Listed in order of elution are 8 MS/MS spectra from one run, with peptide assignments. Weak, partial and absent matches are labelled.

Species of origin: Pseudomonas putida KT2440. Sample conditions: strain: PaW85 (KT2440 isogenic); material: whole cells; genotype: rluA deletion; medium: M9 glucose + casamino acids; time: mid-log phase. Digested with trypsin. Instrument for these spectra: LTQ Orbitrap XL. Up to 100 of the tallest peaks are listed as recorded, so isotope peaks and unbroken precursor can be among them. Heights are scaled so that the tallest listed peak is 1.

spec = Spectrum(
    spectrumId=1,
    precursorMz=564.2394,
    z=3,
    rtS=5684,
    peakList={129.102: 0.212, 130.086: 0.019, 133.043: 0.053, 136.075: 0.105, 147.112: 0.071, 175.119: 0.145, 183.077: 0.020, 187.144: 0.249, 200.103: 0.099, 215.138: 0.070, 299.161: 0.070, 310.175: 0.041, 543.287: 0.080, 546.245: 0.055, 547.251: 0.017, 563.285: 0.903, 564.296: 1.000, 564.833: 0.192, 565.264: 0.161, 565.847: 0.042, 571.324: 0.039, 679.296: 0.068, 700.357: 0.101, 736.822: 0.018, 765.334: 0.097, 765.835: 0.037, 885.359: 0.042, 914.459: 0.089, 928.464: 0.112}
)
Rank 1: C[Carbamidomethyl]GSC[Carbamidomethyl]RIEDLC[Carbamidomethyl]EYK picked at isotope +1
Conf.: 90%
Other candidates: none
PTMs: carbamidomethylation on C1, carbamidomethylation on C4 and carbamidomethylation on C10
Molecular formula: C67H108N20O25S3
Calculated monoisotopic mass: 1688.6957 Da
Explained intensity: 17%
Observed mass: 1689.696 Da (M+1 peak)
Explained peaks:
  129.102 y1-H2O
  136.075 Imm-Y
  765.334 y12++
  147.112 y1
  546.245 b9++
  133.043 a1
  310.175 y2
  765.835 y12++ iso1
  130.086 y1-NH3
  736.822 y11++

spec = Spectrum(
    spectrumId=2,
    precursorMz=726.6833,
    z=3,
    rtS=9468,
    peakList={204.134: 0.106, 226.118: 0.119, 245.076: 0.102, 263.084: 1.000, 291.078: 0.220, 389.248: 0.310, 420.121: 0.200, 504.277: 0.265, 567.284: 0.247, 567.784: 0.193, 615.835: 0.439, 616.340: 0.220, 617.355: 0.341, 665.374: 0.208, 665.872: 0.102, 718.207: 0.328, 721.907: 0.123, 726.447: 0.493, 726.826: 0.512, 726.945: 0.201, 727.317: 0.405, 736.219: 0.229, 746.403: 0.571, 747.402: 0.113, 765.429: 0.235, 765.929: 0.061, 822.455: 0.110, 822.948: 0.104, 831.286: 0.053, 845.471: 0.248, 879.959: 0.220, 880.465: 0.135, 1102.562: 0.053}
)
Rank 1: C[Pyro-carbamidomethyl]FEDNSLVKEQVELDGKGK
Conf.: 75%
Other candidates: none of these (25%)
Observed mass: 2177.028 Da
Explained peaks:
  263.084 a2
  746.403 y7
  615.835 y11++
  617.355 y6
  718.207 b6-H2O
  389.248 y4
  504.277 y5
  845.471 y8
  765.429 y14++
  736.219 b6
  879.959 y16++
  291.078 b2
  616.340 y11++ iso1
  665.374 y12++
  420.121 b3
  880.465 y16++ iso1
  721.907 y13++
  747.402 y7 iso1
  822.455 y15++
  204.134 y2
  665.872 y12++ iso1
  245.076 internal ED
  765.929 y14++ iso1
  831.286 b7-H2O
  1102.562 y10

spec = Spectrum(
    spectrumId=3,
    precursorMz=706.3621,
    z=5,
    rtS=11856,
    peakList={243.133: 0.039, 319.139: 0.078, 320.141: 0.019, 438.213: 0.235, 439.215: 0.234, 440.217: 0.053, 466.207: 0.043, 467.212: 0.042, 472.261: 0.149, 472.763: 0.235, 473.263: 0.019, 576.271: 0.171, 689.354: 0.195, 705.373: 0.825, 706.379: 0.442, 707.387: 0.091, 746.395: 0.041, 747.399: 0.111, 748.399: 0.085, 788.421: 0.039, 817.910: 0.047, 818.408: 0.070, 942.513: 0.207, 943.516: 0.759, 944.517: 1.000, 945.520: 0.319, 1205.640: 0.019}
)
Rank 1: FN[Deamidated]GKLQGVVGQLQGAAHALAQSAGHVGDNAGAAQQR
Conf.: 50%
Other candidates: FNGKLQ[Deamidated]GVVGQLQGAAHALAQSAGHVGDNAGAAQQR (10%); none of these (40%)
Observed mass: 3526.774 Da
Explained peaks for the leading candidate:
  944.517 b9
  945.520 b9 iso1
  472.763 b9++
  689.354 b6
  746.395 b7
  473.263 b9++ iso1

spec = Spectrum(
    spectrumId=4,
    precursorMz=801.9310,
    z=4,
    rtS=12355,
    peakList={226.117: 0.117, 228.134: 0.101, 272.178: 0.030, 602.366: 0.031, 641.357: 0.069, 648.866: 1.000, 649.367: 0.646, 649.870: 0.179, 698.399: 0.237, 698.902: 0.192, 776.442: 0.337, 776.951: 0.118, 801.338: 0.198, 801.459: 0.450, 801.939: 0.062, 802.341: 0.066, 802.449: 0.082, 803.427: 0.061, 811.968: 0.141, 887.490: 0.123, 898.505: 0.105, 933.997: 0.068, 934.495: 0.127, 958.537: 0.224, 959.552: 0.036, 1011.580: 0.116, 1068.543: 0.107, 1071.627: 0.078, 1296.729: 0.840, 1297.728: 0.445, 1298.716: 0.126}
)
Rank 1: ADKVNLSIGLYYDEAGVVPQLAAVDAVEKR picked at isotope +1
Conf.: 80%
Other candidates: ADKVNLSIGLYYDEAGVVPQLAAVGEVEKR picked at isotope +1 (10%)
Observed mass: 3203.695 Da (M+1 peak)
Explained peaks for the leading candidate:
  648.866 y12++
  1296.729 y12
  649.367 y12++ iso1
  1297.728 y12 iso1
  776.442 y15++
  698.399 y13++
  958.537 y9
  698.902 y13++ iso1
  649.870 y12++ iso2
  811.968 y16++
  934.495 y18++ iso1
  887.490 y8
  226.117 internal PQ
  1011.580 b10
  898.505 b9
  228.134 internal NL
  1071.627 y10
  641.357 b6
  933.997 y18++
  602.366 y5

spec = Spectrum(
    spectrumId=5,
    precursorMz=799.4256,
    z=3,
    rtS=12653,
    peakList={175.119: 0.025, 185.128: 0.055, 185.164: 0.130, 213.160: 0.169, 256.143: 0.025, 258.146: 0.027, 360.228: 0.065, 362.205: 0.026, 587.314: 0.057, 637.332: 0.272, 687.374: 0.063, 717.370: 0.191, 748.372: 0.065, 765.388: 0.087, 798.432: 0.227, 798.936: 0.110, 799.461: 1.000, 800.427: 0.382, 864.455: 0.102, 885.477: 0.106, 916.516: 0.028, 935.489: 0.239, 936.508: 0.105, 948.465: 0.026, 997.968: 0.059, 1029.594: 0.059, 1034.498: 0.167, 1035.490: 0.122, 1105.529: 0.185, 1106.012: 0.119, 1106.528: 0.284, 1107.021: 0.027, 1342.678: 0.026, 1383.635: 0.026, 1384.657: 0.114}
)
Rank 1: LLREFLSGIDESVAVQGFAGTGK picked at isotope +2
Conf.: 90%
Other candidates: none
PTMs: none
Molecular formula: C107H172N28O34
Calculated monoisotopic mass: 2393.2591 Da
Explained intensity: 21%
Observed mass: 2395.255 Da (M+2 peak)
Explained peaks:
  637.332 y7
  935.489 y10
  864.455 y9
  765.388 y8
  748.372 y8-NH3
  1029.594 b9
  997.968 y20-NH3++
  916.516 b8
  258.146 internal LSG
  1342.678 b12-H2O
  362.205 y4

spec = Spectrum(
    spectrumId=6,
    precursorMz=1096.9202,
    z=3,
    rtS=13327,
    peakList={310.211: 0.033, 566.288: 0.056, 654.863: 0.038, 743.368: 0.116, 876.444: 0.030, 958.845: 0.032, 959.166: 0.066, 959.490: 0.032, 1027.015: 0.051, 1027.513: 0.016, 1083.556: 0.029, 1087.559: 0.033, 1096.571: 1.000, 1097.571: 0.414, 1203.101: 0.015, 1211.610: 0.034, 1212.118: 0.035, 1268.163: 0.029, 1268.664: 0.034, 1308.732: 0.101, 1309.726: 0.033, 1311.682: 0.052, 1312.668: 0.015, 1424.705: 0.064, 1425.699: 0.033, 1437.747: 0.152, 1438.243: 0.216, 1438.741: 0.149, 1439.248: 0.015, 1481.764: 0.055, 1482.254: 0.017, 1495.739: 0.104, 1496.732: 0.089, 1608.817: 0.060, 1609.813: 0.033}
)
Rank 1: LTISPELLQQLSDDQGELPQVLKPGNAGEAK
Conf.: 60%
Other candidates: none of these (40%)
Observed mass: 3287.739 Da
Explained peaks:
  1438.243 y27++ iso1
  1437.747 y27++
  1438.741 y27++ iso2
  743.368 y8
  1308.732 y13
  1027.015 y20++
  654.863 y13++
  1212.118 y23++ iso1
  1211.610 y23++
  1268.664 y24++ iso1
  310.211 b3-H2O
  1309.726 y13 iso1
  1083.556 y21++
  1268.163 y24++
  1027.513 y20++ iso1
  1439.248 y27++ iso3
  1203.101 y23-NH3++

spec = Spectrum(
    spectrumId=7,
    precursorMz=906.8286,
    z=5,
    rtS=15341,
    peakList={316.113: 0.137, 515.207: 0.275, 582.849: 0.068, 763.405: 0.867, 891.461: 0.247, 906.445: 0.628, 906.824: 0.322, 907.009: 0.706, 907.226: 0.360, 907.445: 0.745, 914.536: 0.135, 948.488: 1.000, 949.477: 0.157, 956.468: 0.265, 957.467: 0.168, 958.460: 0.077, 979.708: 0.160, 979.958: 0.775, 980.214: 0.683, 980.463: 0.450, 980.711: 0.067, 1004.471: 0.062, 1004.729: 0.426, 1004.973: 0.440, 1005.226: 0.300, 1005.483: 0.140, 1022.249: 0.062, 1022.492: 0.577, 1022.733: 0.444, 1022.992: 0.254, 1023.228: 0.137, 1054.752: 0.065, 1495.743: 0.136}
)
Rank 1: DAEQAVSLMMHHMDHIDSKLNLDEESASDDLHAVFSHLLK picked at isotope +1
Conf.: 55%
Other candidates: none of these (45%)
Observed mass: 4529.107 Da (M+1 peak)
Explained peaks:
  515.207 b5
  949.477 y17++
  316.113 b3
  914.536 y8
  582.849 y10++

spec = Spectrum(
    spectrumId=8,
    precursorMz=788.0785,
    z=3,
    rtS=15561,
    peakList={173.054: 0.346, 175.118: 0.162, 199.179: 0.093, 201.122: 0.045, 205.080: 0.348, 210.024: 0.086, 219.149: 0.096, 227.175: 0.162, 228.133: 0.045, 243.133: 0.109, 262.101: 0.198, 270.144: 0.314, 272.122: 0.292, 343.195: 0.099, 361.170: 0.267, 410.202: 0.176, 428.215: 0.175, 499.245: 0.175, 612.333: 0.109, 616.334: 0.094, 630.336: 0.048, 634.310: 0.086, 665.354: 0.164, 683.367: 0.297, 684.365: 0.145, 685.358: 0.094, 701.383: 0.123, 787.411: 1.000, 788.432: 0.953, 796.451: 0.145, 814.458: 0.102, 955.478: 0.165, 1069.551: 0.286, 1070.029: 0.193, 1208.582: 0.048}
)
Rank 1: STVASALALGVDVEIEVQAFVGDA picked at isotope +1
Conf.: 65%
Other candidates: STVASALALGVDVEIEVQAFVGEG picked at isotope +1 (20%)
Observed mass: 2361.214 Da (M+1 peak)
Explained peaks for the leading candidate:
  205.080 y2
  173.054 internal GD
  270.144 b3-H2O
  683.367 b8-H2O
  272.122 internal GVD
  361.170 y4
  262.101 y3
  428.215 b5-H2O
  499.245 b6-H2O
  796.451 b9-H2O
  684.365 b8-H2O iso1
  701.383 b8
  243.133 internal EI
  612.333 b7-H2O
  814.458 b9
  343.195 internal ASAL
  630.336 b7
  228.133 internal VQ
  201.122 internal TV